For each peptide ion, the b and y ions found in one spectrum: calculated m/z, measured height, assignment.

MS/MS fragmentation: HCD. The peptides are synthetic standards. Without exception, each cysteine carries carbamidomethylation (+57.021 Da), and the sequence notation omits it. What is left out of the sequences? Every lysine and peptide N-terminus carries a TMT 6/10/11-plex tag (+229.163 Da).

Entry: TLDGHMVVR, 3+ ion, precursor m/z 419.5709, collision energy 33
• 175.119,360 "y1"
• 274.187,130 "y2"
• 321.181,200 "y5++"
• 331.218,130 "b1"
• 349.692,150 "y6++"
• 373.256,470 "y3"
• 377.208,260 "b5++"
• 407.205,20 "y7++"
• 442.729,50 "b6++"
• 444.302,110 "b2"
• 463.747,20 "y8++"
• 492.263,20 "b7++"
• 504.296,999 "y4"
• 559.329,559 "b3"
• 616.350,819 "b4"
• 641.355,40 "y5"
• 698.377,50 "y6"
• 753.409,60 "b5"
• 813.404,40 "y7"
• 926.488,20 "y8"

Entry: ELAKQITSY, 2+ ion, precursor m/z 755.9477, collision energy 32
• 182.081,30 "y1"
• 269.113,60 "y2"
• 359.213,380 "b1"
• 370.161,30 "y3"
• 450.800,240 "b4++"
• 472.297,220 "b2"
• 514.829,979 "b5++"
• 543.334,180 "b3"
• 571.371,999 "b6++"
• 611.304,10 "y5"
• 621.895,889 "b7++"
• 665.411,460 "b8++"
• 900.592,50 "b4"
• 968.561,110 "y6"
• 1028.651,70 "b5"
• 1039.599,110 "y7"
• 1141.734,30 "b6"
• 1152.683,120 "y8"

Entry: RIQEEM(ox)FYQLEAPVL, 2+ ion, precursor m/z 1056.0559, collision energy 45
• 132.102,43 "y1"
• 231.170,638 "y2"
• 328.223,489 "y3"
• 386.271,956 "b1"
• 399.260,64 "y4"
• 499.355,340 "b2"
• 590.305,383 "b7++"
• 627.414,234 "b3"
• 671.837,128 "b8++"
• 735.866,106 "b9++"
• 756.457,617 "b4"
• 885.499,999 "b5"
• 1032.535,128 "b6"

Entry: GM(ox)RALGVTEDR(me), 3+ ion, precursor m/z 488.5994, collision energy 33
• 189.135,999 "y1"
• 287.192,30 "b1"
• 295.668,130 "b3++"
• 304.162,679 "y2"
• 433.204,80 "y3"
• 515.786,130 "y9++"
• 534.252,300 "y4"
• 580.818,170 "b9++"
• 633.320,80 "y5"
• 638.332,210 "b10++"
• 690.342,340 "y6"
• 803.426,90 "y7"
• 874.463,70 "y8"

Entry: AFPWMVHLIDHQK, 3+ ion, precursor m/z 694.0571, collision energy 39
• 301.207,330 "b1"
• 321.200,160 "y3++"
• 376.276,619 "y1"
• 378.714,110 "y4++"
• 435.256,60 "y5++"
• 448.276,669 "b2"
• 491.798,140 "y6++"
• 504.334,599 "y2"
• 545.328,60 "b3"
• 549.791,480 "b7++"
• 560.327,160 "y7++"
• 606.333,180 "b8++"
• 609.861,40 "y8++"
• 641.393,839 "y3"
• 662.875,20 "b9++"
• 675.382,50 "y9++"
• 720.389,150 "b10++"
• 731.408,629 "b4"
• 756.420,529 "y4"
• 816.948,80 "y11++"
• 852.948,30 "b12++"
• 862.448,939 "b5"
• 869.504,509 "y5"
• 890.482,40 "y12++"
• 961.517,999 "b6"
• 982.588,250 "y6"
• 1098.576,70 "b7"
• 1119.647,110 "y7"
• 1211.660,30 "b8"
• 1218.716,30 "y8"
• 1324.744,30 "b9"

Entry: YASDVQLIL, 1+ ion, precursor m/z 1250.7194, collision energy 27
• 393.234,110 "b1"
• 464.271,140 "b2"
• 551.303,80 "b3"
• 666.330,599 "b4"
• 765.398,460 "b5"
• 893.457,669 "b6"
• 1006.541,959 "b7"
• 1119.625,999 "b8"

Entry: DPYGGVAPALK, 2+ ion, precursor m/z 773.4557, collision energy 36
• 345.197,999 "b1"
• 376.276,330 "y1"
• 442.250,60 "b2"
• 489.360,150 "y2"
• 560.397,30 "y3"
• 601.361,20 "y10++"
• 605.313,80 "b3"
• 657.450,669 "y4"
• 662.335,60 "b4"
• 719.356,160 "b5"
• 728.487,260 "y5"
• 818.425,180 "b6"
• 827.555,30 "y6"
• 884.577,50 "y7"
• 889.462,190 "b7"
• 941.598,90 "y8"
• 1057.552,40 "b9"
• 1104.661,20 "y9"
• 1170.636,20 "b10"
• 1201.714,150 "y10"

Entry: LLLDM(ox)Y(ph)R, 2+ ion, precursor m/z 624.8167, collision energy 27
• 175.119,220 "y1"
• 343.254,579 "b1"
• 418.149,40 "y2"
• 456.338,360 "b2"
• 565.184,849 "y3"
• 569.422,290 "b3"
• 680.211,120 "y4"
• 684.449,999 "b4"
• 793.295,170 "y5"
• 831.485,70 "b5"
• 906.379,190 "y6"

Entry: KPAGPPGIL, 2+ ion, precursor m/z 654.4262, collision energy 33
• 245.186,20 "y2"
• 399.260,50 "y4"
• 406.773,340 "b4++"
• 455.300,300 "b5++"
• 496.313,240 "y5"
• 503.826,10 "b6++"
• 532.337,919 "b7++"
• 553.334,50 "y6"
• 587.428,370 "b1"
• 588.879,999 "b8++"
• 721.424,150 "y8"
• 755.518,60 "b3"
• 812.539,160 "b4"
• 909.592,10 "b5"
• 1063.666,20 "b7"

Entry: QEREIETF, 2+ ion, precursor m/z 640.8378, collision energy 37
• 166.086,721 "y1"
• 267.134,444 "y2"
• 358.229,407 "b1"
• 386.711,555 "b4++"
• 443.253,204 "b5++"
• 487.271,370 "b2"
• 507.775,999 "b6++"
• 558.298,407 "b7++"
• 643.372,74 "b3"
• 772.415,111 "b4"
• 794.404,240 "y6"
• 885.499,92 "b5"
• 923.447,351 "y7"
• 1014.542,204 "b6"

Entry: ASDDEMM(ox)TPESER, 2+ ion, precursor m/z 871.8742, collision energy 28
• 175.119,519 "y1"
• 301.207,400 "b1"
• 304.162,50 "y2"
• 388.239,130 "b2"
• 391.194,460 "y3"
• 503.266,979 "b3"
• 617.289,460 "y5"
• 618.293,999 "b4"
• 718.337,150 "y6"
• 747.336,350 "b5"
• 865.372,160 "y7"
• 996.412,70 "y8"
• 1025.412,140 "b7"
• 1125.455,290 "y9"
• 1126.459,500 "b8"
• 1240.482,250 "y10"
• 1352.555,70 "b10"
• 1442.541,90 "y12"

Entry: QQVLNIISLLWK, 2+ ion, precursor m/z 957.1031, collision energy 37
• 358.229,170 "b1"
• 376.276,999 "y1"
• 486.287,270 "b2"
• 562.355,300 "y2"
• 585.356,220 "b3"
• 675.439,160 "y3"
• 698.440,170 "b4"
• 788.523,60 "y4"
• 812.483,320 "b5"
• 875.555,180 "y5"
• 925.567,240 "b6"
• 988.639,140 "y6"
• 1038.651,150 "b7"
• 1125.683,110 "b8"
• 1215.766,90 "y8"
• 1238.767,40 "b9"
• 1328.850,70 "y9"
• 1351.851,40 "b10"

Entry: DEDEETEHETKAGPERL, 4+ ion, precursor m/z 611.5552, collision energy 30
• 456.260,726 "y10+++"
• 500.311,182 "y7++"
• 532.956,272 "y12+++"
• 550.835,726 "y8++"
• 571.320,91 "y5"
• 575.970,272 "y13+++"
• 589.267,454 "b3"
• 601.288,272 "b11+++"
• 615.356,999 "y9++"
• 618.985,363 "y14+++"
• 624.967,182 "b12+++"
• 642.357,91 "y6"
• 643.974,182 "b13+++"
• 672.275,272 "b9++"
• 683.886,818 "y10++"
• 718.309,272 "b4"
• 719.339,182 "b15+++"
• 748.407,272 "y11++"
• 798.931,91 "y12++"
• 847.352,272 "b5"
• 1077.442,272 "b7"